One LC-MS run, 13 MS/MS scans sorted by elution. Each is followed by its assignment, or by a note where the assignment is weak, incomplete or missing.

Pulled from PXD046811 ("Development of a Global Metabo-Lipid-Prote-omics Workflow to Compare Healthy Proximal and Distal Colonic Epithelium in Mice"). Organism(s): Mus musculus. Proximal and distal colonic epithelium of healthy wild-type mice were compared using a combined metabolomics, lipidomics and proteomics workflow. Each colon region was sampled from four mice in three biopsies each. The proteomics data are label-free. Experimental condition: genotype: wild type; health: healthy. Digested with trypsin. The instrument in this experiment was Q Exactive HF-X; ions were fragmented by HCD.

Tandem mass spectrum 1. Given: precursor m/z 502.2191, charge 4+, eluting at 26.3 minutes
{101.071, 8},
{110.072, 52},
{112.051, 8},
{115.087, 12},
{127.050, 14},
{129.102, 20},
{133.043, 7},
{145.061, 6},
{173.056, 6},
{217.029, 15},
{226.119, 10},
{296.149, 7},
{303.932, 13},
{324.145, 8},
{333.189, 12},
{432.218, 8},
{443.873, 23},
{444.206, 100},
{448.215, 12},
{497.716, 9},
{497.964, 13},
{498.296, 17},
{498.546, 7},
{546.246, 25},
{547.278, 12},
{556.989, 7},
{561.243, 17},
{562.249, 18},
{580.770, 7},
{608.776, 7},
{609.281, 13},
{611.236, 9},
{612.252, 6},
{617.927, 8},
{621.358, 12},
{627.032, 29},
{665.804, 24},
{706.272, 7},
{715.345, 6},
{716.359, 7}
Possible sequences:
- HWGNSNDHGSEHTVDGTR (prob. 90%)
Fragment annotation: immonium H (110.072) | a2 (296.149) | b2 (324.145) | y3 (333.189) | y4 (448.215) | precursor-H2O++++ (497.716) | precursor-NH3++++ (497.964) | y5 (547.278) | b11++ (611.236)

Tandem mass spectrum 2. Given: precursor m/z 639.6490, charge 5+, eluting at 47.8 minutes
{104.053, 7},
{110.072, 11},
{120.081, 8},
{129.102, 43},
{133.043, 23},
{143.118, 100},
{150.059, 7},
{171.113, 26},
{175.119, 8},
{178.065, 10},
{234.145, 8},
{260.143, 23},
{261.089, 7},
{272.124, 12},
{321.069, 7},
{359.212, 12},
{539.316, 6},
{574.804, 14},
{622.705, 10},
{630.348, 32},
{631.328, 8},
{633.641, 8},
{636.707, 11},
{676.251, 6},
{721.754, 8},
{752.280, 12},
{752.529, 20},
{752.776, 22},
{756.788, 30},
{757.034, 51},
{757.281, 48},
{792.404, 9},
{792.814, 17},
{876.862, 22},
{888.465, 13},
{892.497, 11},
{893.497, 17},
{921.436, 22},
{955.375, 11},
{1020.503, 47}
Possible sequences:
- AVC[+57.0215]C[+57.0215]EDHIHC[+57.0215]C[+57.0215]PAGFQC[+57.0215]HTEKGTC[+57.0215]EM (prob. 60%)
Fragment annotation: immonium M (104.053) | immonium H (110.072) | immonium F (120.081) | immonium C(cam) (133.043) | a2 (143.118) | y1 (150.059) | b2 (171.113) | y2-H2O (261.089) | b11++ (721.754) | y13++ (792.814) | y15++ (876.862) | y8 (955.375)

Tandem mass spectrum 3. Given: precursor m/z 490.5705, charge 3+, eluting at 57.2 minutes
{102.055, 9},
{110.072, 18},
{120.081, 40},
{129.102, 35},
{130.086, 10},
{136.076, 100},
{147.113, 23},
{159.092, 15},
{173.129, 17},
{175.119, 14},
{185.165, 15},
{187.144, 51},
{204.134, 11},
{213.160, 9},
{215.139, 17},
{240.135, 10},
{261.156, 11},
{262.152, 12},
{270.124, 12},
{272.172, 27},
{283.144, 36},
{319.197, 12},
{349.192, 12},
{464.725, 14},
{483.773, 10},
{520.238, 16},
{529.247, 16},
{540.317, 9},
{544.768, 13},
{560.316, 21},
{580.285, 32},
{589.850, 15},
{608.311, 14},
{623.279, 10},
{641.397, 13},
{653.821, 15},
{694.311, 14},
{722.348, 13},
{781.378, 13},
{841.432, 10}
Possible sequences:
- YFAGW[+3.9949]ADKWHGK (prob. 85%)
Fragment annotation: immonium H (110.072) | immonium F (120.081) | y1-H2O (129.102) | y1-NH3 (130.086) | immonium Y (136.076) | y1 (147.113) | immonium W (159.092) | y2 (204.134) | a2 (283.144) | y9++ (544.768) | y10++ (580.285) | y11++ (653.821) | y7 (841.432)

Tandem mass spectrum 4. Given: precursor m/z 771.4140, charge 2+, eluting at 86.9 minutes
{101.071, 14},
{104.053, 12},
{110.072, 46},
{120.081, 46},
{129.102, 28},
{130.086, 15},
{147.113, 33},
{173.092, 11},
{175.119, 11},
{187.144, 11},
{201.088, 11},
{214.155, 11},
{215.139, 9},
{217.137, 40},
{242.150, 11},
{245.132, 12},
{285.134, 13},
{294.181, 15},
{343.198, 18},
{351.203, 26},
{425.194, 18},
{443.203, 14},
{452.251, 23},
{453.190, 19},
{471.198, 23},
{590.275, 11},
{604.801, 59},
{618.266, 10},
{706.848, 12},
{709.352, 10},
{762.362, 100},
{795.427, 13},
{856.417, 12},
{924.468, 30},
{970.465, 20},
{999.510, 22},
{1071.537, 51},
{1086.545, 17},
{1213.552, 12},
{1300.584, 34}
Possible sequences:
- TLQISPLDN[+0.9840]GDLVR (prob. 55%)
Fragment annotation: immonium Q (101.071) | y1 (175.119) | a2 (187.144) | b2 (215.139) | b3 (343.198) | y9 (999.510) | y10 (1086.545)

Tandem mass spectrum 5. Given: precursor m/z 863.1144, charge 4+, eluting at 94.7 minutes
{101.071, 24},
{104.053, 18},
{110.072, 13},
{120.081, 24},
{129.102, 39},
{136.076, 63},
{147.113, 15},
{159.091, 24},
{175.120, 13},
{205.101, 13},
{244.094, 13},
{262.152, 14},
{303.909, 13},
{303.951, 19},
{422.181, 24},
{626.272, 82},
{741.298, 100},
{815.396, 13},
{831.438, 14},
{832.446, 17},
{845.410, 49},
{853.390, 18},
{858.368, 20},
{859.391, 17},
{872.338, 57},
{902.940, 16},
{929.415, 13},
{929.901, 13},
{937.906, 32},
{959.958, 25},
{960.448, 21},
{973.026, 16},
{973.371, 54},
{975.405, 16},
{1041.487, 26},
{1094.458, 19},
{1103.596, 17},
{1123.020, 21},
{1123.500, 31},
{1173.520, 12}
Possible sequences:
- NTKNEDLWNSMMHIC[+57.0215]PTDGTQTMDGFC[+57.0215]SR as its M+3 isotope (prob. 75%)
- NTKNEDLWNSMMHIC[+57.0215]PTDGTQ[+0.9840]TMDGFC[+57.0215]SR as its M+2 isotope (prob. 5%)
The extra dalton could be deamidation or an isotope peak.
Fragment annotation under the best match: immonium Q (101.071) | immonium M (104.053) | immonium H (110.072) | immonium F (120.081) | immonium W (159.091) | y1 (175.120) | NE internal (244.094) | y2 (262.152) | y3 (422.181) | y5 (626.272) | y6 (741.298) | b7 (815.396) | y7 (872.338) | b15++ (937.906) | y8 (973.371) | b18++ (1094.458) | b20++ (1173.520)

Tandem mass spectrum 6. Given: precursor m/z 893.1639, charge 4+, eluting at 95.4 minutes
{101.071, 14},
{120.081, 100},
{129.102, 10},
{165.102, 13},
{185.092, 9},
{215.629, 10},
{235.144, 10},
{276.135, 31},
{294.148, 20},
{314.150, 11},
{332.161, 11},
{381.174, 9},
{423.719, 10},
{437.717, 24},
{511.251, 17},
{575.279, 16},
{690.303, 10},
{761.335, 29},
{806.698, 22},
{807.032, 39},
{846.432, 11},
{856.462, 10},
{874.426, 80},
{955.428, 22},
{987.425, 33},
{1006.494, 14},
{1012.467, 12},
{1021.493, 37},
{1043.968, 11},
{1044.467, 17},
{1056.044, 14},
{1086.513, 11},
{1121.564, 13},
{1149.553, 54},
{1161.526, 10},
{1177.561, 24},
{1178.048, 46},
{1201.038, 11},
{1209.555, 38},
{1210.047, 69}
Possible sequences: none found

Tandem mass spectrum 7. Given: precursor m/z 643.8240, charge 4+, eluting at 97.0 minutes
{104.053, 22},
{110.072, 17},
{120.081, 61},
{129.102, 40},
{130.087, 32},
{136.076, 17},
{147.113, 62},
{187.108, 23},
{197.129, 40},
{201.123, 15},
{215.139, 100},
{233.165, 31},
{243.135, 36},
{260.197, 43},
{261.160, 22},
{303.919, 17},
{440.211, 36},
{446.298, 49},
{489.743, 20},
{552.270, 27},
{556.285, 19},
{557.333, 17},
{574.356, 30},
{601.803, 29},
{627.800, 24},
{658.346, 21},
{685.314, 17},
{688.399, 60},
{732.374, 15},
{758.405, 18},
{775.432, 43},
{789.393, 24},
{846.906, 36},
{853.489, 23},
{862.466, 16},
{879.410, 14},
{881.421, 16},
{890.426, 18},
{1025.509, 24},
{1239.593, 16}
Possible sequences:
- EIVN[+0.9840]VGHSFHVIFDDSSNQSVLK (prob. 70%)
- EIVNVGHSFHVIFDDSSNQSVLK as its M+1 isotope (prob. 10%)
The extra dalton could be deamidation or an isotope peak.
Fragment annotation under the best match: immonium H (110.072) | immonium F (120.081) | y1-H2O (129.102) | y1-NH3 (130.087) | y1 (147.113) | SV internal (187.108) | a2 (215.139) | IF-CO internal (233.165) | b2 (243.135) | y2 (260.197) | IF internal (261.160) | y4 (446.298) | b10-H2O++ (552.270) | y5-NH3 (557.333) | y5 (574.356) | b11-H2O++ (601.803) | b12-H2O++ (658.346) | y6 (688.399) | b7-H2O (732.374) | y7-NH3 (758.405) | y7 (775.432) | b14-H2O++ (789.393) | b15-H2O++ (846.906) | y8 (862.466) | b16-H2O++ (890.426) | y11 (1239.593)

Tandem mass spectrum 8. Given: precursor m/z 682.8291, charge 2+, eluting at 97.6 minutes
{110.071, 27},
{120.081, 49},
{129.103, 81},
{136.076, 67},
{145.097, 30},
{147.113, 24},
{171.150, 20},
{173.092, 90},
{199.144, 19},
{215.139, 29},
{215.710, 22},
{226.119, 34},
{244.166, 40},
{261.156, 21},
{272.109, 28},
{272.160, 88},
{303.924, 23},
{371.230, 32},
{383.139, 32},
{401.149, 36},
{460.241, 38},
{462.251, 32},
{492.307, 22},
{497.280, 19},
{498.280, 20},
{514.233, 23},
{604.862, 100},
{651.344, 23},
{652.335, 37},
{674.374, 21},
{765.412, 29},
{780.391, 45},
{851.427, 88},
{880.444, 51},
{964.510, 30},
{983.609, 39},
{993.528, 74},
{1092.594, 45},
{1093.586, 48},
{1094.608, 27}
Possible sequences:
- C[+39.9949]KEIAEELFSR (prob. 75%)
Fragment annotation: immonium F (120.081) | b2 (272.109) | KEI internal (371.230) | b3-H2O (383.139) | b3 (401.149) | b4 (514.233) | y5 (651.344) | y6 (780.391) | y7 (851.427) | y8 (964.510)

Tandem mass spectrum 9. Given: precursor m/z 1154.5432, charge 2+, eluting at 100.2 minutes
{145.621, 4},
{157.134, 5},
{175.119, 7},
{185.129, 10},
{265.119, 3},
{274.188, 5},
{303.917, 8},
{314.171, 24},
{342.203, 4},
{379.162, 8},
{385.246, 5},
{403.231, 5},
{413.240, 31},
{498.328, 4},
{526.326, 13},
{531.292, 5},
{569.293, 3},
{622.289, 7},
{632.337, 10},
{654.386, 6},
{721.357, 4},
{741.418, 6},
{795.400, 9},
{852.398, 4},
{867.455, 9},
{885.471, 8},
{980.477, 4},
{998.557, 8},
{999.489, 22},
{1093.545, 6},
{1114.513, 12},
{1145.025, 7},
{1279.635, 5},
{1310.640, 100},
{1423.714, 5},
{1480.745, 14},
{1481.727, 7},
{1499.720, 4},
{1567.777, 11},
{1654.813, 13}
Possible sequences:
- TYNLGTGTGYSVLQMVQAM[+15.9949]EK as its M+1 isotope (prob. 65%)
- TYN[+0.9840]LGTGTGYSVLQMVQAM[+15.9949]EK (prob. 25%)
The extra dalton could be deamidation or an isotope peak.
Fragment annotation under the best match: b2 (265.119) | b3 (379.162) | y5 (622.289) | y6 (721.357) | y7 (852.398) | y9 (1093.545) | y11 (1279.635) | b13-NH3 (1310.640) | y13-H2O (1481.727) | y13 (1499.720)

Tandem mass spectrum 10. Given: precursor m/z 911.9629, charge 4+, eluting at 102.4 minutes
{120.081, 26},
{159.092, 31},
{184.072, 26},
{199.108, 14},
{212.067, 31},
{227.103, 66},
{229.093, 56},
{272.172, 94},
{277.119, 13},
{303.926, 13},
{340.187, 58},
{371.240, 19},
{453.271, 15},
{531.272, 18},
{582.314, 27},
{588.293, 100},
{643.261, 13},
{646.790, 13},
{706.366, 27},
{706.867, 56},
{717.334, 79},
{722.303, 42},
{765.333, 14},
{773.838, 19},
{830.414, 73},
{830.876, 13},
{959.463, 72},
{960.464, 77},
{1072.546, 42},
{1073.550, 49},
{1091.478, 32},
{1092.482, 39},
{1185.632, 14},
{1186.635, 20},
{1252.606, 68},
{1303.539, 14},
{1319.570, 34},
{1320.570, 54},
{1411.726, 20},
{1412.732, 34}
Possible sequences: none found

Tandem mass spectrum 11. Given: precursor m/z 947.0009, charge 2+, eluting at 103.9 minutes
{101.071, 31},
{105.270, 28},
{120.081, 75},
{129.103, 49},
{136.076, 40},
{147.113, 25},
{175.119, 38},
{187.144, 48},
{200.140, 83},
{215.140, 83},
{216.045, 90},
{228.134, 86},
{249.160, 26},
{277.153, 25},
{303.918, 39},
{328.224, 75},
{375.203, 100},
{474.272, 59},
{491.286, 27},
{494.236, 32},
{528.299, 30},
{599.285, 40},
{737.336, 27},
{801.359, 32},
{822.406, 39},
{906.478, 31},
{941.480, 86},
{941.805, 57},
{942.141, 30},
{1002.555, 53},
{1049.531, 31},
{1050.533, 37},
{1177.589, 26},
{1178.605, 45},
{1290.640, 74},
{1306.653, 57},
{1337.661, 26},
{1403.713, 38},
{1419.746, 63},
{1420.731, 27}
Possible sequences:
- NIFVLQQN[+0.9840]LTNITMSR (prob. 75%)
- NIFVLQQ[+0.9840]NLTNITMSR (prob. 10%)
- NIFVLQ[+0.9840]QNLTNITMSR (prob. 10%)
The peaks do not settle the modification site.
Fragment annotation under the best match: immonium Q (101.071) | immonium F (120.081) | y1 (175.119) | LT-CO internal (187.144) | a2 (200.140) | LT internal (215.140) | b2 (228.134) | b3 (375.203) | b4 (474.272) | y4 (494.236) | y7 (822.406) | b8-NH3 (941.480) | y9 (1050.533) | y10 (1178.605) | y11 (1306.653) | y12 (1419.746)

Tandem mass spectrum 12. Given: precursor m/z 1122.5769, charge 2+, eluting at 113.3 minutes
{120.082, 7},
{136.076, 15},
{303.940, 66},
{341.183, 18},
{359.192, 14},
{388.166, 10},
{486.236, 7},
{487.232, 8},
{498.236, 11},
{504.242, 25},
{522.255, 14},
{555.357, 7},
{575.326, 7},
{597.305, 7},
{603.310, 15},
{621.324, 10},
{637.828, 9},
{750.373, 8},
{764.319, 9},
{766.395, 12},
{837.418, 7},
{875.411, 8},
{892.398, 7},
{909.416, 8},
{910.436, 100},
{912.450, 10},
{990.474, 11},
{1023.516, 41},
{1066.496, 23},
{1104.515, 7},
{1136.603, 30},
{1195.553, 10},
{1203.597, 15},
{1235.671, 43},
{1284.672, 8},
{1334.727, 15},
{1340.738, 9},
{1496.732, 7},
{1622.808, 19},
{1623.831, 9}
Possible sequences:
- SVTAYVC[+57.0215]QVVIIPSEVMGYK as its M+1 isotope (prob. 99%)
Fragment annotation: immonium Y (136.076) | b4-H2O (341.183) | b4 (359.192) | VC[+57.0215]Q internal (388.166) | VC[+57.0215]QV internal (487.232) | y4 (498.236) | b5-H2O (504.242) | b5 (522.255) | y5 (597.305) | b6-H2O (603.310) | b6 (621.324) | b8 (909.416) | y8 (910.436) | b9-H2O (990.474) | y9 (1023.516) | y10 (1136.603) | b11-NH3 (1203.597) | y11 (1235.671) | y12 (1334.727)

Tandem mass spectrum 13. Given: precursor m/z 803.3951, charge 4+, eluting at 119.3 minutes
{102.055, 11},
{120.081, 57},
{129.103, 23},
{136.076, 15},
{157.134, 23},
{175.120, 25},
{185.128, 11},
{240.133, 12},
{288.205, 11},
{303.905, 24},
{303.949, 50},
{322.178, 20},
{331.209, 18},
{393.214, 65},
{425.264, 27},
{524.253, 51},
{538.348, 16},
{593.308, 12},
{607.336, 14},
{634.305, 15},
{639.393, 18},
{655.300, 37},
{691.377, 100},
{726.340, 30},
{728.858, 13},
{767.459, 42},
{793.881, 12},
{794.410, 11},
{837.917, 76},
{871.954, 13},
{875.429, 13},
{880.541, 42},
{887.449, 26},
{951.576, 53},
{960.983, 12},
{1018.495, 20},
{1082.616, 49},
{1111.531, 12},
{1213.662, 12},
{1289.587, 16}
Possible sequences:
- EKGQGPMFLDADFVAFTNHFNHIFDGVR as its M+1 isotope (prob. 90%)
Fragment annotation: a1 (102.055) | immonium F (120.081) | y1 (175.120) | b2-H2O (240.133) | y3 (331.209) | y5 (593.308) | y12++ (728.858) | y13-NH3++ (793.881) | y14++ (837.917) | y15++ (887.449) | y16++ (960.983) | y17++ (1018.495) | y19++ (1111.531) | b12 (1289.587)